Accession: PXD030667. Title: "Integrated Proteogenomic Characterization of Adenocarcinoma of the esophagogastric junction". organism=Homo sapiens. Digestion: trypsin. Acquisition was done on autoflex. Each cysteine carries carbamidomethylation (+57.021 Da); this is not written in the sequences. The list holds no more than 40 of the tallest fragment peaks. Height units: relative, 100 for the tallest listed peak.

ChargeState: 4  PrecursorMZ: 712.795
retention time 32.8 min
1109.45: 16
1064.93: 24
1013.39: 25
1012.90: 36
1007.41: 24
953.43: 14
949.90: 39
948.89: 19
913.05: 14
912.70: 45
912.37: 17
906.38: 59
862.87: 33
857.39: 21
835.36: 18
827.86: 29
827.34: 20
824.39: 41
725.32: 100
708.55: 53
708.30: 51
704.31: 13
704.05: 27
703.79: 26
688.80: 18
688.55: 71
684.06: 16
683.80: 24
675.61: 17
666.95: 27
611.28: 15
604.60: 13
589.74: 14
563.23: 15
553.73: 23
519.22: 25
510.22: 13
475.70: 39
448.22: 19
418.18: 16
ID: IGHHSTSDDSSAY[+79.9663]RSVDEVNYWDK
Probability correct: 50%
Also possible: IGHHSTSDDSSAYRS[+79.9663]VDEVNYWDK (45%)
The site of the modification is ambiguous.
Protein match: 2-oxoisovalerate dehydrogenase subunit alpha, mitochondrial (BCKDHA, P12694)
Position in protein: 333-356
Observed mass: 2847.151 Da
Peak labels under the best match:
y3: 448.22
y4: 611.28
y5: 725.32
y6: 824.39
y7: 953.43
y12++: 827.34
y13++: 862.87
y14++: 906.38
y14+++: 604.60
y15++: 949.90
y16++: 1007.41
y17++: 1064.93
y23+++: 912.37
b8: 835.36
b8++: 418.18
b9++: 475.70
b10++: 519.22
b18++: 1012.90
b18+++: 675.61
b10-H2O++: 510.22
b11-H2O++: 553.73
precursor-H2O++++: 708.30
precursor-NH3++++: 708.55
y23+++ M+1: 912.70